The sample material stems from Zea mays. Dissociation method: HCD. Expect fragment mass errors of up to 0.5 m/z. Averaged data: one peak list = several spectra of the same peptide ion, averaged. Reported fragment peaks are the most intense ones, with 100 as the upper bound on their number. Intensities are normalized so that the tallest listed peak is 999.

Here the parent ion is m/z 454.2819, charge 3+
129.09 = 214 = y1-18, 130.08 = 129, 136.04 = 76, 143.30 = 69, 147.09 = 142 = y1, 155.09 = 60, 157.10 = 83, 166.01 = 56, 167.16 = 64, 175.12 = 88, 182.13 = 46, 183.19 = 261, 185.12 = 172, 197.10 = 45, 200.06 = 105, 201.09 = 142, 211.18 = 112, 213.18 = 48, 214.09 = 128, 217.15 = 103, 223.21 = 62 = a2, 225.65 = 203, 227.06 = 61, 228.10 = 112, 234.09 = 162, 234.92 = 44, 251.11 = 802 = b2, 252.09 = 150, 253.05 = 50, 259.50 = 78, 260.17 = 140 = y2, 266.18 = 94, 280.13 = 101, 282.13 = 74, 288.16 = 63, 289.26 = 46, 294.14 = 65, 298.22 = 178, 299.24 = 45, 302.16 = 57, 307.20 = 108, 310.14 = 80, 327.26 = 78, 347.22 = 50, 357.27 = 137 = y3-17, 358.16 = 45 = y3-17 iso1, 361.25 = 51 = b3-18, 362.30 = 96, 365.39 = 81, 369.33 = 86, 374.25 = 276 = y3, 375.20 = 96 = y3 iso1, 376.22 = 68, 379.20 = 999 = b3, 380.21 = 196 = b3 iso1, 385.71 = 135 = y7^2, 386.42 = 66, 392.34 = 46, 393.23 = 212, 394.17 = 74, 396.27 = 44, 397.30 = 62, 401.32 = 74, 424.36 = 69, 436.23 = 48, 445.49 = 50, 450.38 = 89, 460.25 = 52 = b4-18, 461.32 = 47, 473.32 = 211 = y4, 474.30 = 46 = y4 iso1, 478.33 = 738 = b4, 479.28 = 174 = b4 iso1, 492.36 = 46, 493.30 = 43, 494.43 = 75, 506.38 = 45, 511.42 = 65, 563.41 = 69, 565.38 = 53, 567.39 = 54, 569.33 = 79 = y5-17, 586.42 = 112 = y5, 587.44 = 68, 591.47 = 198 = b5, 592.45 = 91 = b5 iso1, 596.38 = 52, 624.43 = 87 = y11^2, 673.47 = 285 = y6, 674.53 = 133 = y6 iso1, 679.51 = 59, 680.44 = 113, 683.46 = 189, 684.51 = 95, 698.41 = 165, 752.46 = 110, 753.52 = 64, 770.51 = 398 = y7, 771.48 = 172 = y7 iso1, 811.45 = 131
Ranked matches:
  LHQVLPSLVNLK, probability 99%
Backbone bonds with an ion: 11 of 11
Order taken from the database: none